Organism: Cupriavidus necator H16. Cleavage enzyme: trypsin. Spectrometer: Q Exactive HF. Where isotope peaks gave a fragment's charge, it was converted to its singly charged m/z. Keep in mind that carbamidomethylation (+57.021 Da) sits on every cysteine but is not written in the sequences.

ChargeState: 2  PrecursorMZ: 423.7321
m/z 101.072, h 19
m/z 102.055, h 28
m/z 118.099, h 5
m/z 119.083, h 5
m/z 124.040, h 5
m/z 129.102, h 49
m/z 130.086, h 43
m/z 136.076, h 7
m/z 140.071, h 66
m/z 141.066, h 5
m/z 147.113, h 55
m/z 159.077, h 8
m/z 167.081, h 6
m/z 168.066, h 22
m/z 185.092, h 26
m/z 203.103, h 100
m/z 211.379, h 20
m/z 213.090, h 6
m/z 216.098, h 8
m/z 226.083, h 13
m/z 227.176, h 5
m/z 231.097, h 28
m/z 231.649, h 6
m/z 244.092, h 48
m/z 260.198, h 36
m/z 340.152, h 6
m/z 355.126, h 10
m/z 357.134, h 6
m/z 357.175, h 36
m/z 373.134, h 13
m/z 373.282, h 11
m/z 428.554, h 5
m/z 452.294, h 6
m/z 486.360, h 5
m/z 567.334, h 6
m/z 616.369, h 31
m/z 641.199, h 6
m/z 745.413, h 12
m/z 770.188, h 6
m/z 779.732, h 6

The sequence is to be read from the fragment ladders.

With m/z 423.7321 and charge 2+, the precursor has a neutral mass of 845.450 Da.

y ladder from the C-terminus, baseline water + proton = 19.018:
y1 147.113: +128.095 = K
y2 260.198: +113.085 = L/I
y3 373.282: +113.084 = L/I
y5 616.369: +243.087 = possibly D + Q, or E + N, or G + W (order not shown)
y6 745.413: +129.044 = E
From: last y ion; to: whole peptide (MH+); difference: 101.04 = T

So far the sequence reads TE<gap 243.087>LLK, with masses in place of the unread parts. Read L as L or I.

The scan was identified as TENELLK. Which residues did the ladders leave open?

243.087 = NE (calculated 243.086)
Whole peptide: calculated 845.449 Da, measured 845.450.

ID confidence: 0.99
Matched peaks: 147.113 y_1, 260.198 y_2, 373.282 y_3, 616.369 y_5, 745.413 y_6, 231.097 b_2, 129.102 y_1-H2O, 130.086 y_1-NH3, 213.090 b_2-H2O, 203.103 a_2, 216.098 internal EN-CO, 226.083 internal EN-H2O, 227.176 internal LL, 244.092 internal EN, 355.126 internal ENE-H2O, 357.175 internal NEL, 373.134 internal ENE, 102.055 E immonium